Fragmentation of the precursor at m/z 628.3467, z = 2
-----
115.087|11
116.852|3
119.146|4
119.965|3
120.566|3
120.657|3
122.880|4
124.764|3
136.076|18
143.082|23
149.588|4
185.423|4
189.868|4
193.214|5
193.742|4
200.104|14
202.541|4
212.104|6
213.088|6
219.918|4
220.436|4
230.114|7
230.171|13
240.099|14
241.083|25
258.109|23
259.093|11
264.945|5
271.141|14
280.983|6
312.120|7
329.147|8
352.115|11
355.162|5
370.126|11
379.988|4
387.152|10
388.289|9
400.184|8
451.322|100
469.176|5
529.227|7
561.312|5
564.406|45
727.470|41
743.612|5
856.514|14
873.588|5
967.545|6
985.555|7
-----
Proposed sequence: AAQEEYIK(tmtpro) (99%)
PTMs: a TMTpro tag on K8
Chemical formula: C50[13C]7H91N11[15N]2O18
Explained intensity: 72%
Precursor neutral mass: 1254.679 Da
Fragment annotation: 451.322 = y1, 564.406 = y2, 727.470 = y3, 856.514 = y4, 985.555 = y5, 143.082 = b2, 271.141 = b3, 400.184 = b4, 529.227 = b5, 967.545 = y5-H2O, 115.087 = a2, 200.104 = int. AQ, 230.114 = int. QE-CO, 240.099 = int. QE-H2O, 241.083 = int. EE-H2O, 258.109 = int. QE, 259.093 = int. EE, 329.147 = int. AQE, 387.152 = int. QEE, 136.076 = immonium Y

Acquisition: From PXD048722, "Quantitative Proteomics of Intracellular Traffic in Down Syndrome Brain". Source organism: Mus musculus. The sample: strain: Ts65Dn x B6C3F1 offspring; material: cerebral cortex synaptic fraction; extract: Triton-insoluble synaptic fraction. Proteolysis: trypsin. Instrument of acquisition: Orbitrap Fusion.